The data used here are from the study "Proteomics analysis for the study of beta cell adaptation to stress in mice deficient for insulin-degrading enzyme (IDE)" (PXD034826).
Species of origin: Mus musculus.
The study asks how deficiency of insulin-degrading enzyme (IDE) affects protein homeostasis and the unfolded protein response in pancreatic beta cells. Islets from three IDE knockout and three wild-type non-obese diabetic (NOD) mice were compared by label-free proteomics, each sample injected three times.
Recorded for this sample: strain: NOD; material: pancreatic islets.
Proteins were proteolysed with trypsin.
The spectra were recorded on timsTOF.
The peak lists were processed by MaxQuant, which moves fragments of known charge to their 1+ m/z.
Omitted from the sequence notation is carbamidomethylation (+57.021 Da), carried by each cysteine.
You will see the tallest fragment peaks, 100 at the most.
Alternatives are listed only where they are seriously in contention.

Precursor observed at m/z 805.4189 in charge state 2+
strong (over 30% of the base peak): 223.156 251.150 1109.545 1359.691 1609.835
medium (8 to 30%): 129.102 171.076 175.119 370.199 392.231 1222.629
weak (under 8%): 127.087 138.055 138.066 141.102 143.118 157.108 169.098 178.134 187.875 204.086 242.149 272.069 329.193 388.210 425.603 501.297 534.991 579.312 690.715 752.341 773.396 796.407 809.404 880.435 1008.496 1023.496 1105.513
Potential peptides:
#1 HIHITQATETTTTR | firm, 99%
PTMs: none
Formula: C67H112N22O24
Precursor error: +0.8 ppm
Explained intensity: 86%
Bonds covered: 8 of 13
Protein's organism: Mus musculus
Interpreted peaks:
- 175.119: y(1)
- 579.312: y(5)
- 809.404: y(7)
- 880.435: y(8)
- 1008.496: y(9)
- 1109.545: y(10)
- 1222.629: y(11)
- 1359.691: y(12)
- 251.150: b(2)
- 388.210: b(3)
- 501.297: b(4)
- 157.108: y(1)-H2O
- 370.199: b(3)-H2O
- 223.156: a(2)
- 796.407: p-H2O++
- 1609.835: p